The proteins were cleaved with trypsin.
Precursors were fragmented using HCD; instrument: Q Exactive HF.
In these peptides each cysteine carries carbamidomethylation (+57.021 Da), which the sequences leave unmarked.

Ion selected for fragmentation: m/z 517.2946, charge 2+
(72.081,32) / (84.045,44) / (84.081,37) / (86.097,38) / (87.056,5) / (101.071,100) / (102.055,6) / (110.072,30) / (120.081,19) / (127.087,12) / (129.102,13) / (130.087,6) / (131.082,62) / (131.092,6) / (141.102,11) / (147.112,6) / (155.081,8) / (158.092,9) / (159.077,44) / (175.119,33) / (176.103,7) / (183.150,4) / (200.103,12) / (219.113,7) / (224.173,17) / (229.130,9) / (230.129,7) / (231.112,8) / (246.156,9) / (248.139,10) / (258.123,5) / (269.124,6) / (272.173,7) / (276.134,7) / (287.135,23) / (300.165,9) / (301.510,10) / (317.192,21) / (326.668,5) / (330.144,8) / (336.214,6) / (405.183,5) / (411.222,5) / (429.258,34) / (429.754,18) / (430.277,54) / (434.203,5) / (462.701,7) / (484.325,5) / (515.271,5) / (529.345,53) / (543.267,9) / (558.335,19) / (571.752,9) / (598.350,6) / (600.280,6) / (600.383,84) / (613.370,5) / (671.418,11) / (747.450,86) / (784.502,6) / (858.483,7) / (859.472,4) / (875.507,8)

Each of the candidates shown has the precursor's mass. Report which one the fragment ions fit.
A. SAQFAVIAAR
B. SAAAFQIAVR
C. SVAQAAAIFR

Answer: A, SAQFAVIAAR. A count of matched b and y ions gives 12 for A, 4 for B and 2 for C.

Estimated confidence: high, 99%
Assignments:
immonium V: 72.081
immonium Q-NH3: 84.045
immonium L/I: 86.097
immonium Q: 101.071
immonium F: 120.081
a2: 131.082
y1-NH3: 158.092
b2: 159.077
y1: 175.119
internal AQ: 200.103
internal FA: 219.113
y2-NH3: 229.130
y2: 246.156
internal QF-CO: 248.139
b3-H2O: 269.124
internal QF: 276.134
b3: 287.135
y3-NH3: 300.165
y3: 317.192
y4: 430.277
b4: 434.203
y5: 529.345
y6: 600.383
y7: 747.450
y8-NH3: 858.483
b9: 859.472
y8: 875.507